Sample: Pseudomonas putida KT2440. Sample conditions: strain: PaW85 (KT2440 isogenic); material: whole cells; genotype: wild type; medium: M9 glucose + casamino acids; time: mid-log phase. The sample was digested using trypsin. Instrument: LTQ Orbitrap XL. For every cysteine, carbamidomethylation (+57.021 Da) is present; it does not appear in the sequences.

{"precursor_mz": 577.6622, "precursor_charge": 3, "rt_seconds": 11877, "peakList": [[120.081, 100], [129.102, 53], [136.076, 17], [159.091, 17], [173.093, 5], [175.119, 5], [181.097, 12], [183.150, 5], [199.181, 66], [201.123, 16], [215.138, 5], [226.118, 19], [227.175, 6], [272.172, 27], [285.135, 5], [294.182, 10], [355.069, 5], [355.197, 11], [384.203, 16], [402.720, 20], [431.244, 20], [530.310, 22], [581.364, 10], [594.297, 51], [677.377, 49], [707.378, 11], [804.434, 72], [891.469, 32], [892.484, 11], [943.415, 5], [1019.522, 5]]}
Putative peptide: IISLATIQSPLGSQFR
Confidence in the match: 90%
Elemental formula: C78H131N21O23; Calculated mass: 1729.9727 Da; Precursor error: -4.6 ppm; Share of listed intensity explained: 58%; Protein: Protein translocase subunit SecD (secD, Q88PL5); Residues: 398-413
Ion assignments: 120.081 -> imm(F), 173.093 -> int. AT, 175.119 -> y1, 199.181 -> a2, 201.123 -> int. IS, 215.138 -> int. TI, 227.175 -> b2, 355.197 -> int. SPLG, 402.720 -> y7^2, 581.364 -> b6-H2O, 594.297 -> y5, 707.378 -> y6, 804.434 -> y7, 891.469 -> y8, 1019.522 -> y9